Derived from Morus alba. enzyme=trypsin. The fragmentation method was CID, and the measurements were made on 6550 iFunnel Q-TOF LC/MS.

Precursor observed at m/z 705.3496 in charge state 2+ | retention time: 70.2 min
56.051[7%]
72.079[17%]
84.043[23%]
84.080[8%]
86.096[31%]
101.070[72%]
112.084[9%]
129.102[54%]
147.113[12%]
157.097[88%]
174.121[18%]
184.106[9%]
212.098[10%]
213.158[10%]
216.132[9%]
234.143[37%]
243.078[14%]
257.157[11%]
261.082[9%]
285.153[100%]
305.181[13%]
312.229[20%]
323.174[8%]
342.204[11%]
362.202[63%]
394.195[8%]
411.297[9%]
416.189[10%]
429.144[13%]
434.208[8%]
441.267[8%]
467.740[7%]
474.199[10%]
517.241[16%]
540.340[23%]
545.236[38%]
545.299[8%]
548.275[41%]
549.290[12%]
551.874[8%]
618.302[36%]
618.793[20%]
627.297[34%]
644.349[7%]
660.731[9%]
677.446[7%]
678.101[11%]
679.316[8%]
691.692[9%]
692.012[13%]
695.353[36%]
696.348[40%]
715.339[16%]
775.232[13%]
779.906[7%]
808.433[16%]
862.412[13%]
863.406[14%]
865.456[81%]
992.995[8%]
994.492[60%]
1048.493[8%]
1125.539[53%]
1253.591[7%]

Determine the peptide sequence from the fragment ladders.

The neutral mass of the precursor (m/z 705.3496, 2+) is 1408.685 Da.

With water plus a proton (19.018) as the starting point, the y ladder from the C-terminus reads:
y1 147.113: +128.095 = K
y2 234.143: +87.030 = S
y3 305.181: +71.038 = A
y4 362.202: +57.021 = G
y5 548.275: +186.073 = W
y6 695.353: +147.078 = F
y7 808.433: +113.080 = L/I
y8 865.456: +57.023 = G
y9 994.492: +129.036 = E
y10 1125.539: +131.047 = M
y11 1253.591: +128.052 = Q
From the last y ion to the whole peptide (MH+): 156.10 = a gap that could be R, or G + V

b series, N-terminal residue first, counted from a proton (1.007):
b? 157.097: +156.090 = a gap that could be R, or G + V
b? 285.153: +128.056 = Q
b? 416.189: +131.036 = M
b? 545.236: +129.047 = E
b? 715.339: +170.103 = a gap that could be A + V, or G + L/I
b? 862.412: +147.073 = F
b? 1048.493: +186.081 = W

Putting the steps together: (156.090 Da)QMEGLFWGASK. This is not a full sequence. I and L are not distinguished.

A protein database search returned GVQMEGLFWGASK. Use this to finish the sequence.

156.090 = GV (calculated 156.090)
Total: 1408.681 Da calculated, 1408.685 Da from the precursor.

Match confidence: 99%
Peak labels:
- imm(V), 72.079
- imm(E-H2O), 84.043
- imm(K-NH3), 84.080
- imm(L/I), 86.096
- imm(Q), 101.070
- a2, 129.102
- y1, 147.113
- b2, 157.097
- y2-H2O, 216.132
- y2, 234.143
- a3, 257.157
- b3, 285.153
- y3, 305.181
- y4, 362.202
- b4, 416.189
- a5, 517.241
- b5, 545.236
- y5, 548.275
- y11-H2O++, 618.302
- y11-NH3++, 618.793
- y11++, 627.297
- y6, 695.353
- prec-H2O++, 696.348
- b7, 715.339
- y7, 808.433
- b8, 862.412
- y8, 865.456
- y9, 994.492
- b9, 1048.493
- y10, 1125.539
- y11, 1253.591